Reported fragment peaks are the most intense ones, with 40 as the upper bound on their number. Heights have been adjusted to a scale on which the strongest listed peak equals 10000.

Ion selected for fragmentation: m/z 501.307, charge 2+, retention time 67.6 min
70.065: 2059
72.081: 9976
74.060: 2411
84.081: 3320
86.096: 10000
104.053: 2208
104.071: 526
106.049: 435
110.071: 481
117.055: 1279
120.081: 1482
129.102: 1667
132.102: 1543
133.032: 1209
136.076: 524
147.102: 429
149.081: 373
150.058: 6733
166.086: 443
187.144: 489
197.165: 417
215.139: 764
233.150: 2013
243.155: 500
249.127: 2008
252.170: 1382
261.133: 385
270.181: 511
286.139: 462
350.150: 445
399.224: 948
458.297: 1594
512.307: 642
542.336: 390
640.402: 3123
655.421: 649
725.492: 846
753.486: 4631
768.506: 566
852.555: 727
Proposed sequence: KIIDGLLVM - very likely
Modified residues: none
Explained intensity: 64%
Protein: Peptidyl-prolyl cis-trans isomerase H (PPIH, O43447)
Location: 143-151
Precursor neutral mass: 1000.599 Da
Order not shown by the fragments: K1-L6
Fragment annotation:
y1	150.06
y2	249.13
b6	640.40
b7	753.49
b8	852.56
a7	725.49
int(IDG)	286.14
int(IIDG)	399.22
imm(V)	72.08
imm(K-NH3)	84.08
imm(L/I)	86.10
imm(M)	104.05

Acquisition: The study's record names Homo sapiens and Human immunodeficiency virus 1. Sample details: strain: CD4.221-C*12:02; material: B lymphoblastoid cells; treatment: HIV-1 NL4-3 PolV472A infection; genotype: virus Pol V472A mutant; time: 3 days post infection; extract: HLA class I peptides (W6/32 immunoprecipitation); fraction: even fraction pool. Protease: none. Instrument = Q Exactive HF.